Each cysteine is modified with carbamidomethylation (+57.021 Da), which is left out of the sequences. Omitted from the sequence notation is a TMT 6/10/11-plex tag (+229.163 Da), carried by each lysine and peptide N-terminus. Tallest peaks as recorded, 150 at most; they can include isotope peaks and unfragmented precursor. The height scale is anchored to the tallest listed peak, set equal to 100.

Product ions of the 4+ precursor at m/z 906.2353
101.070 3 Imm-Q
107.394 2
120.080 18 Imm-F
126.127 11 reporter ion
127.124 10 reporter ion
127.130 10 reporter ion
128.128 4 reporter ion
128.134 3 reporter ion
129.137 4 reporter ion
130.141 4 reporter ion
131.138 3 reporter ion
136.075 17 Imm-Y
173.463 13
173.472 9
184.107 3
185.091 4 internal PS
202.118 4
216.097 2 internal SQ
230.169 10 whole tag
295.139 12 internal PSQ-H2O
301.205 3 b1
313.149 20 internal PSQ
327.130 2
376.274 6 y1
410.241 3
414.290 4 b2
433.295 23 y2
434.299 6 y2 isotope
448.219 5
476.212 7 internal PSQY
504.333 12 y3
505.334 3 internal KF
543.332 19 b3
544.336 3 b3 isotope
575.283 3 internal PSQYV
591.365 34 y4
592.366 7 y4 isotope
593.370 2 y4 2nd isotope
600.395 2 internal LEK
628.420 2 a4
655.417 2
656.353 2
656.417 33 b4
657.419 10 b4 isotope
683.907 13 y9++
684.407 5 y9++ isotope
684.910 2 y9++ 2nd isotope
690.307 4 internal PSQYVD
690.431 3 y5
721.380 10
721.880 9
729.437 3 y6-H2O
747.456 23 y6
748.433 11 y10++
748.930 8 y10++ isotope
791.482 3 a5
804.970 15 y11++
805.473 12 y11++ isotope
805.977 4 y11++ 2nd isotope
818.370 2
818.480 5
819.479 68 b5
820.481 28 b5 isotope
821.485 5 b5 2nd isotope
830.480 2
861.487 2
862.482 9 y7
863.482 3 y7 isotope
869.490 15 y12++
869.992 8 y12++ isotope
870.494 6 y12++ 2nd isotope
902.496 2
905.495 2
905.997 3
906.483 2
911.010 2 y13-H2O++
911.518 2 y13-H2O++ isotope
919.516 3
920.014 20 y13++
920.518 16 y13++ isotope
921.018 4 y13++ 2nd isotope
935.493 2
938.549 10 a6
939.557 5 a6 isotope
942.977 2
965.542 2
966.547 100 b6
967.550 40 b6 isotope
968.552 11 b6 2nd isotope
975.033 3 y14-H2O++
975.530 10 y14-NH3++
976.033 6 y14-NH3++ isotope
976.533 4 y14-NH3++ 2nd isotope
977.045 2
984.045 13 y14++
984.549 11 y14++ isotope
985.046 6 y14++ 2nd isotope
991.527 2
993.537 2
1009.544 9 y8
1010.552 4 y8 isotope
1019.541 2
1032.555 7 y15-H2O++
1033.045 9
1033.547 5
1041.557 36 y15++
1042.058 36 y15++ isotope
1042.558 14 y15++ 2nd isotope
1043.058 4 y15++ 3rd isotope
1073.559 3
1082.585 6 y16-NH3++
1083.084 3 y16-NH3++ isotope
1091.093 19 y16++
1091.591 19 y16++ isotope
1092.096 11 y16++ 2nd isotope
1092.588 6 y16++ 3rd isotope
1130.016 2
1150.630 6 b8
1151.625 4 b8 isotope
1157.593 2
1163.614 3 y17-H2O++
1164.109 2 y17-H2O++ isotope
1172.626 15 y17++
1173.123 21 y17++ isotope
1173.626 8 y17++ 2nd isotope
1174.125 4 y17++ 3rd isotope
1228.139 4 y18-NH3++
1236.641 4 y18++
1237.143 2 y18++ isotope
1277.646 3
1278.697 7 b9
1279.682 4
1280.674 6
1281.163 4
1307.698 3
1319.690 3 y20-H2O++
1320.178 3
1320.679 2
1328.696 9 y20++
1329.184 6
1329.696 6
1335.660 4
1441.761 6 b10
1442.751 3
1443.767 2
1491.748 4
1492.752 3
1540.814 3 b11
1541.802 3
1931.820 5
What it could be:
- AIEIYFPSQYVDQTELEKFDGVSAGK	near certain
Modifications: only the fixed ones
Formula: C158[13C]12H260N33[15N]3O50
Monoisotopic mass: 3620.9223 Da
Explained intensity: 86%
Cleavages seen: 24 of 25
Source protein: Hydroxymethylglutaryl-CoA synthase (CTHT_0043740, G0S8X1)
Taxon: Chaetomium thermophilum
Residues whose order the peaks leave open: P7-S8

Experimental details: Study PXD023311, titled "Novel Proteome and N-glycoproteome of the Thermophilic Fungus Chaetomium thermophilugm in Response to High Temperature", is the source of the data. The sample was prepared from Thermochaetoides thermophila. Experimental condition: strain: CGMCC 3.17990; material: mycelium; medium: CCM medium; time: 3 days growth; temperature: 30, 50 and 55 °C mixed in one TMT set; fraction: 3. The peptides result from digestion with trypsin. Run on Q Exactive Plus, fragmented with HCD.